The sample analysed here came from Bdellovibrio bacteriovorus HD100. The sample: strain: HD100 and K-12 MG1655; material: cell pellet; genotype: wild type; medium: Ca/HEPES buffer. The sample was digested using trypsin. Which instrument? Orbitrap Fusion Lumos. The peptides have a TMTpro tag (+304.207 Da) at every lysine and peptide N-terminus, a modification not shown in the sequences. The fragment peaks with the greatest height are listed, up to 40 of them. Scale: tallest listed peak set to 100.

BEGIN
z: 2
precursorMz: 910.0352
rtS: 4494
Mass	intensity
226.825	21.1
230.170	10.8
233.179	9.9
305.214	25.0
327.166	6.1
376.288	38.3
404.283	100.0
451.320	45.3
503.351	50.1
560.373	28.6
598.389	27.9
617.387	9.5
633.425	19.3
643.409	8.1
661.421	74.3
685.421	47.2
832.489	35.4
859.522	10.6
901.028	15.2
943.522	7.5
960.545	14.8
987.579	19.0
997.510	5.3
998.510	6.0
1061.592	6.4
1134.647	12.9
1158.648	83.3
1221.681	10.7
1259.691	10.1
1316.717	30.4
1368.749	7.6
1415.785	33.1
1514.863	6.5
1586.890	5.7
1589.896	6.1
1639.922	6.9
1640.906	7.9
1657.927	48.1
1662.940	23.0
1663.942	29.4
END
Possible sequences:
- VVGTPTQFSFK, probability 99%
Molecular formula: C73[13C]14H137N15[15N]4O22; Monoisotopic mass: 1818.0537 Da; Precursor error: +1.2 ppm; Cleavages seen: 10 of 10; From protein: Serine--tRNA ligase (serS, Q6MRK1); Location: 133-143; Precursor neutral mass: 1818.056 Da
Fragment ions:
y1 451.32
y2 598.39
y3 685.42
y4 832.49
y5 960.55
y6 1061.59
y7 1158.65
y8 1259.69
y9 1316.72
y10 1415.79
b1 404.28
b2 503.35
b3 560.37
b4 661.42
b6 859.52
b7 987.58
b8 1134.65
b9 1221.68
b10 1368.75
y5-NH3 943.52
b4-H2O 643.41
a1 376.29
a4 633.43
precursor-H2O²⁺ 901.03
internal-PTQ 327.17
intact tag 305.21